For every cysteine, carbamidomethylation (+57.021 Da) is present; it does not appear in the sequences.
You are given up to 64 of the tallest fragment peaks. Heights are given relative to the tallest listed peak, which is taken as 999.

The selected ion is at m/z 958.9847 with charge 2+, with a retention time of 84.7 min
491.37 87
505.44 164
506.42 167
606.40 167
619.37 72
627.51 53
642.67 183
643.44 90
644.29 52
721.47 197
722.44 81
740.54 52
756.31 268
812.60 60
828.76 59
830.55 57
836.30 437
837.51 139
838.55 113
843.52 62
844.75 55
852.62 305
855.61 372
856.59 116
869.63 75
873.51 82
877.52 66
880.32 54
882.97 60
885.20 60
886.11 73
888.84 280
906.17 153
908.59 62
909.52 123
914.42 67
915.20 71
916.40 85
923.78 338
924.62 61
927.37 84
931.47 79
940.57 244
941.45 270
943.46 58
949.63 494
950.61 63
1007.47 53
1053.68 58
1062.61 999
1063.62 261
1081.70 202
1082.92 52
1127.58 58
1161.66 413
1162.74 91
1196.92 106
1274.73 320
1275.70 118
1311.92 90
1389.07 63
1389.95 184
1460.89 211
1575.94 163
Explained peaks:
* 491.37 = y4+
* 606.40 = y5+ +D
* 721.47 = y6+ +D
* 836.30 = y7+ +D
* 949.63 = y8+ +L
* 1062.61 = y9+ +I
* 1161.66 = y10+ +V
* 1274.73 = y11+ +L
* 1389.95 = y12+ +D
* 1460.89 = y13+ +A
* 1575.94 = y14+ +D
* 852.62 = y15++ +K
* 909.52 = y16++ +N
* 756.31 = b7+
* 855.61 = b8+ +V
* 1081.70 = b10+ +IL
* 1196.92 = b11+ +D
* 1311.92 = b12+ +D
* 931.47 = y8-H2O+
* 1053.68 = a10+
* 722.44 = y6+ isotope
* 856.59 = b8+ isotope
* 1162.74 = y10+ isotope
* 1275.70 = y11+ isotope
Ranked matches:
#1 VNKDADLVILDDDMNVK: high, 99%
Modified residues: none; Elemental formula: C81H137N21O30S; Explained intensity: 58%; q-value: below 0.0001; Protein: N-acetylglucosamine-6-phosphate deacetylase (nagA, A0A0H3K7G5); Position in protein: 365-381; Observed mass: 1915.955 Da

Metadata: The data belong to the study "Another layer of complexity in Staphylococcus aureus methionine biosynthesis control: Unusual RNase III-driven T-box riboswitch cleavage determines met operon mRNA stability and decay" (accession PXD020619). Taxon: Staphylococcus aureus subsp. aureus str. Newman. Recorded for this sample: strain: Newman; material: cells; medium: chemically defined medium without methionine; treatment: methionine addition after methionine deprivation; dose: 10 mM methionine; time: 240 min after methionine addition; method: Orbitrap Elite, label-free. The proteins underwent trypsin digestion. Fragmentation: CID. Fragment m/z values are accurate only to about 0.5.